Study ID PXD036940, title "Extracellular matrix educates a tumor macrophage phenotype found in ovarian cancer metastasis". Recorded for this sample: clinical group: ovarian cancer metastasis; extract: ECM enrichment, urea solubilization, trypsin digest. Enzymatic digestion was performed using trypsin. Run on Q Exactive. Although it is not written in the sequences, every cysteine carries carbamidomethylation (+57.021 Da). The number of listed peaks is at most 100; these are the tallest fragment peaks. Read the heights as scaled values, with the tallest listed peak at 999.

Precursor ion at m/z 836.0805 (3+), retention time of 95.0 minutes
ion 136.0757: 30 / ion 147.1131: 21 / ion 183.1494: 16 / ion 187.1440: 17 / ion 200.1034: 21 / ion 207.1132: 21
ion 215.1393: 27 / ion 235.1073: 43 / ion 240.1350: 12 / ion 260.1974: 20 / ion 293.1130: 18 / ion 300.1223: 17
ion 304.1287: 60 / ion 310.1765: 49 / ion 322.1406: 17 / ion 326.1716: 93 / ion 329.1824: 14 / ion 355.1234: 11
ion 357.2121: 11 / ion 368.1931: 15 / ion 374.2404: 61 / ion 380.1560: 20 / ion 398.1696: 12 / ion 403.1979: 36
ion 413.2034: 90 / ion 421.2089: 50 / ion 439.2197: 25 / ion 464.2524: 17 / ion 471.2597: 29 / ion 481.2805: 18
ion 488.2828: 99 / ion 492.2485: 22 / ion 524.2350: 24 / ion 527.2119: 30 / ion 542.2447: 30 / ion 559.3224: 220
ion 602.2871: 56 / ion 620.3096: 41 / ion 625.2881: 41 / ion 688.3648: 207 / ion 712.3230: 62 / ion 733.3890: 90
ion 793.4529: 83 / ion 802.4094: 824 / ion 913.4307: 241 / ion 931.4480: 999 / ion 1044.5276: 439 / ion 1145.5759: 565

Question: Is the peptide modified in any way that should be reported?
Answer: No modifications to list.

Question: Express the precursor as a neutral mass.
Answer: The calculation (m/z − 1.00728) × 3 returns 2505.220 Da.

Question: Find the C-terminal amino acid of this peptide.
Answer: Lysine, i.e. K.

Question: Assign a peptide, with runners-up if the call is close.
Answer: YASVAQLSPLDSETLENEANNIK
Estimated probability: 99%

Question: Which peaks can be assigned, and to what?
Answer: 147.1131 y(1) +K, 260.1974 y(2) +I, 374.2404 y(3) +N, 488.2828 y(4) +N, 559.3224 y(5) +A, 688.3648 y(6) +E, 802.4094 y(7) +N, 931.4480 y(8) +E, 1044.5276 y(9) +L, 235.1073 b(2) +YA, 322.1406 b(3) +S, 421.2089 b(4) +V, 492.2485 b(5) +A, 620.3096 b(6) +Q, 733.3890 b(7) +L, 1145.5759 b(11), 357.2121 y(3)-NH3, 471.2597 y(4)-NH3, 913.4307 y(8)-H2O, 304.1287 b(3)-H2O, 403.1979 b(4)-H2O, 602.2871 b(6)-H2O, 207.1132 a(2), 464.2524 a(5), 187.1440 int. TL-CO, 200.1034 int. AQ, 215.1393 int. TL, 326.1716 int. PLD, 329.1824 int. QLS, 413.2034 int. SPLD, 542.2447 int. PLDSE, 136.0757 imm Y

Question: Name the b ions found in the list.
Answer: b2, b3, b4, b5, b6, b7 and b11.

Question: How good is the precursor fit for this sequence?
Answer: The expected m/z is 836.0818, making the error -1.5 ppm.

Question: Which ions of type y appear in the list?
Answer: y1, y2, y3, y4, y5, y6, y7, y8 and y9.

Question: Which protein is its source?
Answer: Laminin subunit gamma-1 (LAMC1, P11047), residues 1268 to 1290.